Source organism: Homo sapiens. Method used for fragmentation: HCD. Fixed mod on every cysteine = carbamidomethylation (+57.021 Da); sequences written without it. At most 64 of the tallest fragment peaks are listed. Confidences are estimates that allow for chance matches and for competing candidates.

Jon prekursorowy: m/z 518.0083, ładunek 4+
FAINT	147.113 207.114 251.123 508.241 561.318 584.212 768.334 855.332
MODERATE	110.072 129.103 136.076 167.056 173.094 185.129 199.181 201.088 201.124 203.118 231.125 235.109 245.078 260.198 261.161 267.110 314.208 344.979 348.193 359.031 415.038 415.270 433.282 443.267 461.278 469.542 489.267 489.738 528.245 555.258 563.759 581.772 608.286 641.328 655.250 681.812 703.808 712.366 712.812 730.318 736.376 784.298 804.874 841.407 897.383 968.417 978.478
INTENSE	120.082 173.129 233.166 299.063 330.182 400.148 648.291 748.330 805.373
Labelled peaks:
110.072  immonium H
120.082  immonium F
173.094  int AE-CO
173.129  int SI-CO
185.129  int IA
201.088  int AE
201.124  int SI
207.114  int FS-CO
233.166  a2
235.109  int FS
245.078  y2-H2O
261.161  b2
267.110  int HE
314.208  int SII
330.182  b3-H2O
348.193  b3
400.148  y3
433.282  a4
443.267  b4-H2O
461.278  b4
489.738  y8++
528.245  y4
555.258  y9++
641.328  y5
648.291  y11++
703.808  y12-H2O++
712.366  y6
712.812  y12++
748.330  y13++
804.874  y14++
805.373  y14++ M+1
841.407  y7
Peptide matches:
- IFSIIAEGEMHEAIKHED (prob. 99%)
Modifications: none | Molecular formula: C91H141N23O30S | Monoisotopic mass: 2067.9935 Da | Mass error: +5.1 ppm | Source protein: Importin-5 (IPO5, O00410) | Residues: 1038-1055 | Precursor neutral mass: 2068.004 Da